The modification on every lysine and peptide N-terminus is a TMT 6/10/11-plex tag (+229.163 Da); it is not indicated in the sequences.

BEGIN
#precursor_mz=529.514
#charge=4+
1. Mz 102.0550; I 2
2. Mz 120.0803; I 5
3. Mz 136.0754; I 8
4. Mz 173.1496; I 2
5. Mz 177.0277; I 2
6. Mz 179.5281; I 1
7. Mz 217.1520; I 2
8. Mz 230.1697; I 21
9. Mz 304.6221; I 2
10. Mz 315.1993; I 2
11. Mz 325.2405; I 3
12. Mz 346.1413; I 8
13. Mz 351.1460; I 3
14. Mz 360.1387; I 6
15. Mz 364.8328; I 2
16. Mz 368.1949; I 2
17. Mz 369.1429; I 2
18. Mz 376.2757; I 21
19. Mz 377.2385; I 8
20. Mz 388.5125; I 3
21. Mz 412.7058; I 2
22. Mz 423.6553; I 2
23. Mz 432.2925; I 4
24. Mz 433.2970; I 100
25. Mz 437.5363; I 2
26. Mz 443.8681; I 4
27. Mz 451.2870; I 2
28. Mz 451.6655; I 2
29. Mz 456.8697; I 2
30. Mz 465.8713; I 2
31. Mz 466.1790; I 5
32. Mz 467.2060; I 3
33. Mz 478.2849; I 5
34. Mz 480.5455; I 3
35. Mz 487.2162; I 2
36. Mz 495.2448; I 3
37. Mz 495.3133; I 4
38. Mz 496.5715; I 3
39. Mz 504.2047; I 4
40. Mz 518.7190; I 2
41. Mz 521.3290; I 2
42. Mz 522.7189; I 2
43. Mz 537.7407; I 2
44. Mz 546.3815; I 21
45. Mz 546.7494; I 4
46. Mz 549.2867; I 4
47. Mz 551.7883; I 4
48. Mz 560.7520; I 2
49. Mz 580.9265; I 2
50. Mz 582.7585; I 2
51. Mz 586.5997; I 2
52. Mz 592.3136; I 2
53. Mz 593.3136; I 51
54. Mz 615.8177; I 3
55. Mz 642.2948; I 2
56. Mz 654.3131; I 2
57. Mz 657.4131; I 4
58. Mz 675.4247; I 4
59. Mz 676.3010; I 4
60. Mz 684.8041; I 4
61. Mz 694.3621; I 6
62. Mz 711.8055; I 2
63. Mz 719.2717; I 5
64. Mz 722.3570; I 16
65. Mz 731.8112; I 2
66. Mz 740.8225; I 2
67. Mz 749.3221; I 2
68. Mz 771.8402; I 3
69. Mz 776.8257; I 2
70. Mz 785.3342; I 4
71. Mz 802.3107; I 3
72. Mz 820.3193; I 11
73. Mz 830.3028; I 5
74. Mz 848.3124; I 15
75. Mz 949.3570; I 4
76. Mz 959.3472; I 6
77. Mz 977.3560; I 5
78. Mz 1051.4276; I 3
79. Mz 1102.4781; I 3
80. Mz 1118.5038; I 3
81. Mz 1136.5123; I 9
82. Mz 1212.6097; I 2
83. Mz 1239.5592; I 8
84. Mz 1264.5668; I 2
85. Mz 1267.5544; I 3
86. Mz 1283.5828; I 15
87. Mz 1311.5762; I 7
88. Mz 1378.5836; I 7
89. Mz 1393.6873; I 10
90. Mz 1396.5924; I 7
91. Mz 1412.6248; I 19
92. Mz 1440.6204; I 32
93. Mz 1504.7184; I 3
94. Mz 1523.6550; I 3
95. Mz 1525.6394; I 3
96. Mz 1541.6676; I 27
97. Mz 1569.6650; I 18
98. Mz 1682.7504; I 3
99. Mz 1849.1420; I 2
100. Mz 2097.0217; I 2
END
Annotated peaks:
376.28 → y1
433.30 → y2
217.15 → y2++
546.38 → y3
675.42 → y4
495.24 → y6++
551.79 → y7++
615.82 → y8++
1393.69 → y9
377.24 → b1
478.28 → b2
593.31 → b3
722.36 → b4
1440.62 → b9
1569.67 → b10
1682.75 → b11
657.41 → y4-H2O
412.71 → y5-H2O++
1212.61 → y8-H2O
1504.72 → y10-H2O
694.36 → a4
1412.62 → a9
1541.67 → a10
102.06 → Imm-E
120.08 → Imm-F
136.08 → Imm-Y
230.17 → intact tag
Suggested sequence: FTDEYQLFEELGK, carrying a calcium ion in place of two protons (+37.947 Da) at an undetermined site (confidence 90%)
Protein match: calcium/calmodulin-dependent protein kinase (CAMK2D, A0A8C0TSI6)
Residues: 153-165
Neutral mass: 2114.027 Da

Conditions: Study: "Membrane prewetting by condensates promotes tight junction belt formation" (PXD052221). The analysed material came from Canis lupus familiaris. Time-resolved APEX2 proximity proteomics of ZO-1 in MDCK-II cells after a calcium switch, to follow how tight junction composition changes during belt assembly. Samples are compared with the calcium-depleted state (time zero) using TMT10plex labelling. Recorded for this sample: strain: MDCK-II. The peptides come from proteins digested with trypsin. The mass spectrometer used for acquisition was Orbitrap Fusion Lumos.